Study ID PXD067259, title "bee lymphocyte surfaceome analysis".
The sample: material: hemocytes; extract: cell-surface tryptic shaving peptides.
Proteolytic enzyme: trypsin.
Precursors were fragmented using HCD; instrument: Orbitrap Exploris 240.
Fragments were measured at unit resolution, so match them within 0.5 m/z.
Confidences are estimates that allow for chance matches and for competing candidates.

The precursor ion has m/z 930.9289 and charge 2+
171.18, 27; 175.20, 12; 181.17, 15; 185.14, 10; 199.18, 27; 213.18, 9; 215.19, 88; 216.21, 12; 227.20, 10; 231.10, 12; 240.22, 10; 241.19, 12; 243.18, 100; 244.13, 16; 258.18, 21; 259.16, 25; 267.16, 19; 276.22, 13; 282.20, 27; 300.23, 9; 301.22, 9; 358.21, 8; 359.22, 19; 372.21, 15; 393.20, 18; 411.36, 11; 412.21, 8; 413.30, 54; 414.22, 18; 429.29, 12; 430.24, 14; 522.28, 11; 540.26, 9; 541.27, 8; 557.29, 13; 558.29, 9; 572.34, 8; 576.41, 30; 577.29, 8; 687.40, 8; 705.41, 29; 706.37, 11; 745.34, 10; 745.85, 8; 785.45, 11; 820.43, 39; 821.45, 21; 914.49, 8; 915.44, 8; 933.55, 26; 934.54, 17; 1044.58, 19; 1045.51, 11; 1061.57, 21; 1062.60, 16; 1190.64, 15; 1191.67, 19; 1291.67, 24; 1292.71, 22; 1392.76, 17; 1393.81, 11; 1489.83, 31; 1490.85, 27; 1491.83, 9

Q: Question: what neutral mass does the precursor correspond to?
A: 1859.843 Da, found by subtracting 1.00728 from the m/z and multiplying the difference by 2.

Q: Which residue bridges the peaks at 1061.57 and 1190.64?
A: The separation is 129.07, consistent with glutamate (E) at residue mass 129.04.

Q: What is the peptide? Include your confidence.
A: IEEPTTEQIDEYHEK
Conf.: 99%
Close rivals: none

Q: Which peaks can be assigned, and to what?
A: 243.18 is b2; 215.19 is a2; 413.30 is y3; 820.43 is y6; 1489.83 is y12; 576.41 is y4; 705.41 is y5; 1490.85 is y12 iso1; 933.55 is y7; 259.16 is y2-NH3; 1291.67 is y10; 1292.71 is y10 iso1; 1061.57 is y8; 821.45 is y6 iso1; 258.18 is y2-H2O; 1044.58 is y8-NH3; 414.22 is y3 iso1; 1392.76 is y11; 934.54 is y7 iso1; 1062.60 is y8 iso1; 1190.64 is y9; 372.21 is b3; 276.22 is y2; 1393.81 is y11 iso1; 1045.51 is y8-NH3 iso1; 706.37 is y5 iso1; 745.34 is y12^2; 577.29 is y4 iso1; 687.40 is y5-H2O

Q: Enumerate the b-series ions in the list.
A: b2 and b3.

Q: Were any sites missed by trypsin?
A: No, none.

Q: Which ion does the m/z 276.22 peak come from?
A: Ion y2 is the peak at m/z 276.22: the last 2 residues (EK), charge 1+.